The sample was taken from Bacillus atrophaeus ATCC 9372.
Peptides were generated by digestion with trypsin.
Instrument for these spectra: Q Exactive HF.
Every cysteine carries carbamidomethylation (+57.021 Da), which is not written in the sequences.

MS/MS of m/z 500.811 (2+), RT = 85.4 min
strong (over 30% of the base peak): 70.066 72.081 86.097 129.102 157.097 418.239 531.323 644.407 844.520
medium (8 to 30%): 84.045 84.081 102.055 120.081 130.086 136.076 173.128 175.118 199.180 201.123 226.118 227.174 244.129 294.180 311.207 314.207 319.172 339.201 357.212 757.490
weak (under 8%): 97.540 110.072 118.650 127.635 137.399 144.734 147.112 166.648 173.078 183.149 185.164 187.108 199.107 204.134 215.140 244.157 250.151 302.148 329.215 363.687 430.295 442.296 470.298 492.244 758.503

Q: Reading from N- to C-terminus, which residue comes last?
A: Arginine, R.

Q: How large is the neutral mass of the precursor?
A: A neutral mass of 999.607 Da follows from (m/z − 1.00728) × 2.

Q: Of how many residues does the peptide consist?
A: 10 amino acid residues.

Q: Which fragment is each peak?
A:
ion	m/z
y1	175.118
y3	319.172
y4	418.239
y5	531.323
y6	644.407
y7	757.490
y8	844.520
b2	157.097
b3	244.129
b4	357.212
b5	470.298
y3-NH3	302.148
b3-H2O	226.118
b4-H2O	339.201
a2	129.102
a4	329.215
internal-SL-CO	173.128
internal-VS	187.108
internal-LI-CO	199.180
internal-SL	201.123
internal-LI	227.174
internal-SLI	314.207
immonium V	72.081
immonium L/I	86.097

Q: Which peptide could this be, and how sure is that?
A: GVSLIIVGSR, probability 99%

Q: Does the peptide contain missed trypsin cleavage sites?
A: None present.

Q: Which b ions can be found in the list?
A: b2, b3, b4 and b5.